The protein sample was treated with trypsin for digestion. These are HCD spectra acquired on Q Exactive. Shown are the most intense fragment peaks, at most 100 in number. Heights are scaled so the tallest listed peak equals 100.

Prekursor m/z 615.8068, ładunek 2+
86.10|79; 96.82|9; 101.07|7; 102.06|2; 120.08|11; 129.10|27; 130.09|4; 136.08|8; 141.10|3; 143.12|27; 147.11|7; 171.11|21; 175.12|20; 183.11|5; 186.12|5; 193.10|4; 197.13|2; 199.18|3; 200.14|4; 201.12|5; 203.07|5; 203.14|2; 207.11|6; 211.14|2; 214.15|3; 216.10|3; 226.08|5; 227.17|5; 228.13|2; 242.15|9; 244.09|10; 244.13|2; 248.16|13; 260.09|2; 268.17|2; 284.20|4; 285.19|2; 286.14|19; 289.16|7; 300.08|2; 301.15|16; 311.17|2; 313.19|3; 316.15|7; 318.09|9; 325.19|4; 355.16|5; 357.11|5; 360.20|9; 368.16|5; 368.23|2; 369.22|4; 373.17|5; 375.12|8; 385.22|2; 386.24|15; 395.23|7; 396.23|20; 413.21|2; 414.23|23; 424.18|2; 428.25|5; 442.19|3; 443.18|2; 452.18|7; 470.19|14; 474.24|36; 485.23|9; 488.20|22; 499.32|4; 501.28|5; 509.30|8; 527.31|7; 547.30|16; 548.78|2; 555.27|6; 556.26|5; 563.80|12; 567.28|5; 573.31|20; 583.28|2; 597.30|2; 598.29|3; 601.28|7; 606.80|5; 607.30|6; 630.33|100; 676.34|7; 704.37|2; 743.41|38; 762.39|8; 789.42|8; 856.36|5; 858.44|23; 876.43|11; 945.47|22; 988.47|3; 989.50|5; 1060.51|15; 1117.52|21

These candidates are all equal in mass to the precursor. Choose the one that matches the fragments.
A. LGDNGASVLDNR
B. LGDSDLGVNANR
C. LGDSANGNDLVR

The answer is LGDSDLGVNANR, option B. Matched b and y fragment ions: 7 for A, 16 for B and 8 for C.

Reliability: 0.99
Annotation: {"630.33": "y6", "86.10": "imm. L/I", "743.41": "y7", "474.24": "y4", "143.12": "a2", "858.44": "y8", "488.20": "b5", "945.47": "y9", "1117.52": "y11", "171.11": "b2", "573.31": "y5", "175.12": "y1", "286.14": "b3", "1060.51": "y10", "470.19": "b5-H2O", "360.20": "y3", "318.09": "internal DSD", "375.12": "internal GDSD", "289.16": "y2", "601.28": "b6", "316.15": "internal SDL", "607.30": "p-H2O++ M+1", "373.17": "b4", "606.80": "p-H2O++", "203.07": "internal DS", "355.16": "b4-H2O", "300.08": "internal DSD-H2O", "260.09": "internal GDS"}